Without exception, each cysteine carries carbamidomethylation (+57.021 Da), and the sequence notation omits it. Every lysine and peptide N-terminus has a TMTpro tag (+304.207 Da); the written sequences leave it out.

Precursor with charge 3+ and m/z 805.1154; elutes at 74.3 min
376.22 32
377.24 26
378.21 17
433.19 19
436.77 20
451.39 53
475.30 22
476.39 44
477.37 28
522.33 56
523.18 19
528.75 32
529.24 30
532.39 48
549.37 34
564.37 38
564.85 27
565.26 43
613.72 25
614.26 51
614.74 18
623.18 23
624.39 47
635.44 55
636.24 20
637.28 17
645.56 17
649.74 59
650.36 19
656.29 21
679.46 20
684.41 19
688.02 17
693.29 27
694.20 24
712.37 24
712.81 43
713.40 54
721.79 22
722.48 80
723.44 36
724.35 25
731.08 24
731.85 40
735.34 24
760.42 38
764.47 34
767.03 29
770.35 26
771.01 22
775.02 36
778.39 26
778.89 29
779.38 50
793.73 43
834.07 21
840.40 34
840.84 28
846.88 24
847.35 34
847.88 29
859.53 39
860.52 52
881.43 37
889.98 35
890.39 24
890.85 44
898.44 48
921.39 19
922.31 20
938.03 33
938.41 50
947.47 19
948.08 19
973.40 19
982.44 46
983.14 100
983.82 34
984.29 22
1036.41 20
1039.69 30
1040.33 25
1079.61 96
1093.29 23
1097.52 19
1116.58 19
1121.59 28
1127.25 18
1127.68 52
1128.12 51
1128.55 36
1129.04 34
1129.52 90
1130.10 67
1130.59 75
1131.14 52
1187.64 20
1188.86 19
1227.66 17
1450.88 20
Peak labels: 436.77 (b5++), 451.39 (y1), 522.33 (y2), 523.18 (y2 iso1), 528.75 (b7++), 549.37 (b2), 564.37 (b8++), 614.26 (b9++), 635.44 (y3), 649.74 (b10++), 679.46 (y11++), 712.37 (b12-H2O++), 722.48 (y4), 723.44 (y4 iso1), 735.34 (b4), 778.39 (b13++), 840.40 (y14++), 859.53 (y5), 889.98 (b15++), 1116.58 (y8), 1127.68 (b8), 1187.64 (y9)
Candidate: EDADHLAAVASGLHSLAK
Confidence: very strong, 99%
Intensity explained: 24% | Backbone bonds with an ion: 12 of 17 | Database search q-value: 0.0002 | Protein match: Roadblock/LAMTOR2 domain-containing protein (KY5_0534c, A0A291Q1T4) | Location: 43-60

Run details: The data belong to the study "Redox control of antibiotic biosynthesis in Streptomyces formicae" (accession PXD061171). The analysed material came from Streptomyces formicae. Sample conditions: material: whole-cell biomass; medium: SFM agar; time: 5 days growth. Digestion was done with trypsin. Note that the data were acquired on Orbitrap Eclipse with CID fragmentation. Fragments were measured at unit resolution, so match them within 0.5 m/z.